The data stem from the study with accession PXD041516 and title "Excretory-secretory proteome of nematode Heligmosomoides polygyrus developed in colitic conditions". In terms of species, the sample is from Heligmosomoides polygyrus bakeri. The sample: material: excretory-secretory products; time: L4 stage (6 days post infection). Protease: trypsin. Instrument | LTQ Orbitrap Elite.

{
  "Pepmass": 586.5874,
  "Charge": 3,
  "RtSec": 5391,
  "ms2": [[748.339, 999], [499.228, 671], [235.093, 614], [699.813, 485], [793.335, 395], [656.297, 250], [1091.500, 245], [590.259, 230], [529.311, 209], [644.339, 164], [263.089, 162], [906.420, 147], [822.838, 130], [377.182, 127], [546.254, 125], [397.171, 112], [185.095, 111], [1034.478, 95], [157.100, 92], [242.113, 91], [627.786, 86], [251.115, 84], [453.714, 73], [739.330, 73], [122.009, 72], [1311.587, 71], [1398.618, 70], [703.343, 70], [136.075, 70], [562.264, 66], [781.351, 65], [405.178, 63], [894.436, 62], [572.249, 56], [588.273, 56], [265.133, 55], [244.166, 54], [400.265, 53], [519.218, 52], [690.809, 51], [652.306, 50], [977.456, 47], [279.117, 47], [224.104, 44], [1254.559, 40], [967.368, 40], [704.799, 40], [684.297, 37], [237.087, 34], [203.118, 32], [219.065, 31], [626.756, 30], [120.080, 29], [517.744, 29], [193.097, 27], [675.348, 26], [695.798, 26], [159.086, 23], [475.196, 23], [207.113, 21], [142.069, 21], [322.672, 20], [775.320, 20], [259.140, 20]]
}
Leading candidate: IC(mmts)PSGYGGALC(mmts)DERPK - 0.99
Modified residues: methylthio (MMTS) blocking on C2 and methylthio (MMTS) blocking on C11
Monoisotopic mass: 1756.7405 Da
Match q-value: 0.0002
Protein's organism: Heligmosomoides polygyrus
Order not shown by the fragments: P15-K16
Annotated peaks:
244.166 y_2
400.265 y_3
529.311 y_4
644.339 y_5
322.672 y_5(2+)
793.335 y_6
397.171 y_6(2+)
906.420 y_7
453.714 y_7(2+)
977.456 y_8
1034.478 y_9
517.744 y_9(2+)
1091.500 y_10
546.254 y_10(2+)
1254.559 y_11
627.786 y_11(2+)
1311.587 y_12
656.297 y_12(2+)
1398.618 y_13
699.813 y_13(2+)
748.339 y_14(2+)
499.228 y_14(3+)
822.838 y_15(2+)
263.089 b_2
775.320 y_6-18
690.809 y_13-18(2+)
739.330 y_14-18(2+)
235.093 a_2
224.104 internal PSG-18
242.113 internal PSG
405.178 internal PSGY
519.218 internal PSGYGG
136.075 imm Y